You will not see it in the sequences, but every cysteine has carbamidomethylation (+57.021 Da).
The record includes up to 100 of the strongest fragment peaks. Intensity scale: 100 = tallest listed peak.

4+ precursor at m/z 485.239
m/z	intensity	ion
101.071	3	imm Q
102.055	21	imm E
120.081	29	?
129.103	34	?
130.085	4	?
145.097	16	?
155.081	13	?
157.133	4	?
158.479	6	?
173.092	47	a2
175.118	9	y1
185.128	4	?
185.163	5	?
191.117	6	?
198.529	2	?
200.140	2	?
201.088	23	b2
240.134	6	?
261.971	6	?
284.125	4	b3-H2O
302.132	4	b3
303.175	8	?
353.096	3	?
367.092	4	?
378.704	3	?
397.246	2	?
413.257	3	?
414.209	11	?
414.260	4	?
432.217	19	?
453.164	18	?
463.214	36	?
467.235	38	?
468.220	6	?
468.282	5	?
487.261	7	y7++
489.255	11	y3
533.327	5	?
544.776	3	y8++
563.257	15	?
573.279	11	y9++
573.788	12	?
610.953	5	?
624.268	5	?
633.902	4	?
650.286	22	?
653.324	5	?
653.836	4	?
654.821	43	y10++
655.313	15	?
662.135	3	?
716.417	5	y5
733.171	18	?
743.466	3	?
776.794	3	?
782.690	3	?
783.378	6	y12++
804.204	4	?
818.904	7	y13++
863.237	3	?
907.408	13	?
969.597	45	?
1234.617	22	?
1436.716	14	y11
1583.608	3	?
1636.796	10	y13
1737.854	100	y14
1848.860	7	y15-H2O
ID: AETAEKYGDEQVKQWR [0.99]
PTMs: none; Formula: C84H128N24O29; Calculated mass: 1936.9279 Da; Explained intensity: 40%; Backbone bonds with an ion: 11 of 15; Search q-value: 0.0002; From protein: 2,3-bisphosphoglycerate-dependent phosphoglycerate mutase (gpmA, P62709); Location: 101-116; Species: Escherichia coli

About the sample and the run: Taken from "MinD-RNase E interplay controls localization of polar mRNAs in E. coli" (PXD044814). The sample comes from Escherichia coli. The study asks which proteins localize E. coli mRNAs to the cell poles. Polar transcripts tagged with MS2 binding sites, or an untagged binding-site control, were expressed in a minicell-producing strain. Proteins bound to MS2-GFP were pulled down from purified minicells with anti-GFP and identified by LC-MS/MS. Conditions of this sample: strain: chi1488 (minicell-producing); material: minicells (cell poles); extract: anti-GFP pull-down of MS2-GFP-bound RNA, on-bead tryptic digest. The enzyme used for digestion was trypsin. The spectra were recorded on Q Exactive Plus. Fragment peaks have been charge-reduced to 1+ wherever their charge could be determined.